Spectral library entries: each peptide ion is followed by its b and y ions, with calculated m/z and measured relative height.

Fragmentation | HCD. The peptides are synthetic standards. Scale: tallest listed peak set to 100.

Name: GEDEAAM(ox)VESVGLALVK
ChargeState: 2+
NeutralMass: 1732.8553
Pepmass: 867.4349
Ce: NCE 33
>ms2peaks
147.113=51 y1
187.071=43 b2
246.181=32 y2
302.098=69 b3
359.265=19 y3
430.302=49 y4
431.141=16 b4
502.178=11 b5
543.386=9 y5
573.215=11 b6
600.408=69 y6
699.476=16 y7
786.508=42 y8
915.551=88 y9
1014.619=100 y10
1161.655=40 y11
1232.692=46 y12
1303.729=18 y13
END

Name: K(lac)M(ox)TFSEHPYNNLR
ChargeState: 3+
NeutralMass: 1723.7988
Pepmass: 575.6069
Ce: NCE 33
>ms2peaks
175.119=34 y1
288.203=1 y2
348.159=11 b2
388.706=25 y6^2+
402.246=3 y3
449.206=3 b3
457.236=10 y7^2+
475.208=3 b7^2+
516.289=11 y4
521.757=1 y8^2+
565.273=9 y9^2+
596.275=2 b4
638.807=11 y10^2+
679.352=21 y5
689.331=29 y11^2+
762.849=7 y12^2+
776.405=100 y6
812.349=2 b6
913.464=12 y7
949.408=2 b7
1042.506=3 y8
1129.538=6 y9
1276.607=2 y10
END

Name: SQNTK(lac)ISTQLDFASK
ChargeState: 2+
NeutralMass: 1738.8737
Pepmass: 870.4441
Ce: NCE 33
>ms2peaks
147.113=100 y1
216.098=73 b2
234.145=31 y2
305.182=14 y3
330.141=20 b3
416.214=15 b7^2+
431.188=16 b4
452.250=25 y4
567.277=16 y5
631.305=14 b5
680.361=15 y6
831.421=22 b7
909.468=17 y8
996.500=41 y9
1109.584=41 y10
END

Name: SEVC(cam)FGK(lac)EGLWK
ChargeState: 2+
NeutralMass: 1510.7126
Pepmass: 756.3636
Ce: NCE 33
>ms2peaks
147.113=20 y1
217.082=100 b2
316.150=18 b3
333.192=21 y2
446.276=3 y3
503.298=21 y4
632.340=16 y5
832.456=5 y6
889.478=32 y7
1036.546=20 y8
1196.577=7 y9
END

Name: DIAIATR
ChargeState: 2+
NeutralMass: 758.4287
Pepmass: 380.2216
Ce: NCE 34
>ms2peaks
175.119=29 y1
229.118=26 b2
276.167=5 y2
300.155=5 b3
347.204=28 y3
460.288=29 y4
531.325=100 y5
END

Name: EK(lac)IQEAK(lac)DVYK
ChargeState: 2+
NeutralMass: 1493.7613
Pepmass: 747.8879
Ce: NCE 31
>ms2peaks
147.113=26 y1
310.176=32 y2
330.166=100 b2
398.216=6 y6^2+
409.245=18 y3
443.250=26 b3
486.256=5 b7^2+
524.271=26 y4
526.767=1 y8^2+
571.309=4 b4
583.309=8 y9^2+
700.351=3 b5
724.388=31 y5
771.388=1 b6
795.425=43 y6
924.467=57 y7
971.504=1 b7
1052.526=56 y8
1086.531=1 b8
1165.610=55 y9
1185.600=1 b9
END

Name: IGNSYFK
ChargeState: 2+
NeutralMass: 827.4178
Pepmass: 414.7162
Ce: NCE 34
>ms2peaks
147.113=36 y1
171.113=15 b2
285.156=1 b3
294.181=80 y2
457.245=24 y3
544.277=21 y4
658.320=15 y5
715.341=100 y6
END

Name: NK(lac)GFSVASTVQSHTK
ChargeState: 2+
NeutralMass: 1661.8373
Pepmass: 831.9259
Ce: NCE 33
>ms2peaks
147.113=3 y1
248.160=5 y2
315.166=100 b2
372.188=39 b3
385.219=14 y3
472.251=22 y4
519.256=11 b4
600.310=16 y5
606.288=3 b5
699.378=8 y6
705.357=5 b6
800.426=11 y7
887.458=32 y8
958.495=86 y9
1057.564=29 y10
1144.596=54 y11
1291.664=20 y12
1348.686=75 y13
END

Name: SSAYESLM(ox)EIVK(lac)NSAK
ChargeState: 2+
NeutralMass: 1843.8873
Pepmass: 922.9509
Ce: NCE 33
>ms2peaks
147.113=22 y1
175.071=4 b2
218.150=13 y2
246.108=53 b3
305.182=24 y3
409.172=15 b4
419.225=56 y4
538.214=6 b5
554.289=9 y9^2+
619.341=100 y5
625.246=3 b6
718.409=82 y6
738.330=3 b7
800.400=3 y13^2+
831.493=33 y7
960.536=55 y8
1014.408=5 b9
1107.571=56 y9
1220.656=25 y10
1307.688=69 y11
1436.730=24 y12
1599.793=5 y13
END

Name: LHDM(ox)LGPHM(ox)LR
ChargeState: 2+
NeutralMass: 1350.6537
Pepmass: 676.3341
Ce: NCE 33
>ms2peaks
175.119=19 y1
251.150=100 b2
288.203=11 y2
366.177=35 b3
420.231=3 y7^2+
435.238=6 y3
493.749=2 y8^2+
513.213=17 b4
551.263=12 y9^2+
619.792=40 y10^2+
626.297=8 b5
669.350=24 y5
683.318=6 b6
726.372=38 y6
780.371=2 b7
839.456=17 y7
917.430=2 b8
986.491=12 y8
1101.518=35 y9
END

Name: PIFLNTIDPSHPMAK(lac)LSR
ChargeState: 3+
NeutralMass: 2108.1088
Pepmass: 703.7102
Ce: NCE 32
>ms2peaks
175.119=35 y1
211.144=91 b2
262.151=17 y2
358.213=96 b3
375.235=8 y3
437.744=38 y7^2+
471.297=18 b4
506.274=29 y8^2+
585.340=3 b5
598.316=69 y10^2+
646.388=8 y5
655.830=13 y11^2+
686.387=7 b6
732.371=15 b13^2+
762.896=24 y13^2+
777.429=16 y6
819.917=18 y14^2+
874.482=100 y7
876.459=38 y15^2+
914.498=12 b8
924.490=1 b16^2+
949.993=24 y16^2+
1006.535=16 y17^2+
1011.540=9 y8
1011.551=9 b9
1195.625=47 y10
1235.642=14 b11
1310.652=26 y11
1423.736=3 y12
1524.784=2 y13
1638.827=2 y14
END